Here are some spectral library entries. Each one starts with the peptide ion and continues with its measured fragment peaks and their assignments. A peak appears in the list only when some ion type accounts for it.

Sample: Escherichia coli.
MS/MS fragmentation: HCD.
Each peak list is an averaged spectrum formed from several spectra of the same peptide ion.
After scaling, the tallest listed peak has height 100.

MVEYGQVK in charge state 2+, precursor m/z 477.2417
129.102; 28 y1-H2O
130.087; 10 y1-NH3
136.076; 26 immonium Y
147.113; 17 y1
186.087; 25 internal GQ
201.123; 7 internal VE-CO
203.121; 100 a2
228.135; 2 internal QV
229.119; 7 internal VE
231.116; 16 b2
246.182; 13 y2
265.119; 5 internal EY-CO
275.103; 4 internal EY-H2O
285.156; 5 internal GQV
293.113; 3 internal EY
349.151; 19 internal YGQ
357.213; 3 y3-NH3
360.157; 3 b3
374.240; 2 y3
431.263; 14 y4
594.326; 16 y5
705.357; 12 y6-H2O
723.368; 32 y6
822.437; 11 y7
Probability: 0.99